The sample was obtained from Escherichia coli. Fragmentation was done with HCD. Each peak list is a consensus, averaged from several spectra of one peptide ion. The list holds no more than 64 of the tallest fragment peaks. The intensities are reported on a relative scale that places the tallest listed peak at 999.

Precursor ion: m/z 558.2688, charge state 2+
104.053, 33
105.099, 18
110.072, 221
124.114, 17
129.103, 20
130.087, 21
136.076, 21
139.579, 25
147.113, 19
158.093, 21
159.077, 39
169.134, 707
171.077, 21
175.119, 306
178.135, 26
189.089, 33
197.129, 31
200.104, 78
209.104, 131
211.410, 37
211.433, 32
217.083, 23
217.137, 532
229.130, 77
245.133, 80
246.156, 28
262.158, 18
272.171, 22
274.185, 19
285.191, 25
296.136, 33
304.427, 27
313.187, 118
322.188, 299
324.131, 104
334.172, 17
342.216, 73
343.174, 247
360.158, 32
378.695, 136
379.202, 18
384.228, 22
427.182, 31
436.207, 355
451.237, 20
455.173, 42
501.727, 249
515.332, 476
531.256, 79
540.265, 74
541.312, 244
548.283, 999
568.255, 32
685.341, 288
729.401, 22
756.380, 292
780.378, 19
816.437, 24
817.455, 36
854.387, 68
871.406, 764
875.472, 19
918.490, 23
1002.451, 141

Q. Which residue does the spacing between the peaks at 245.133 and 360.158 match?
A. The residue matching the gap of 115.025 is asparagine (N) with deamidation, residue mass 115.027.

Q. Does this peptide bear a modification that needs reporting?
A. Yes, it carries deamidation on N3.

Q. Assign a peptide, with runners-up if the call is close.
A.
1) LMN[+0.9840]AHPEFR (99%)

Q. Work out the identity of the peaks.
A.
imm M	104.053
imm H	110.072
y1-NH3+	158.093
y1+	175.119
int AH	209.104
a2+	217.137
b2+	245.133
y2+	322.188
int N[+0.9840]AH	324.131
y5-H2O++	334.172
y5++	343.174
b3+	360.158
y6++	378.695
y6++ isotope	379.202
y7++	436.207
int MN[+0.9840]AH	455.173
y8++	501.727
y4-NH3+	531.256
a5+	540.265
y4+	548.283
b5+	568.255
y5+	685.341
y6+	756.380
y7-NH3+	854.387
y7+	871.406
y8+	1002.451

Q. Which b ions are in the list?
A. b2, b3 and b5.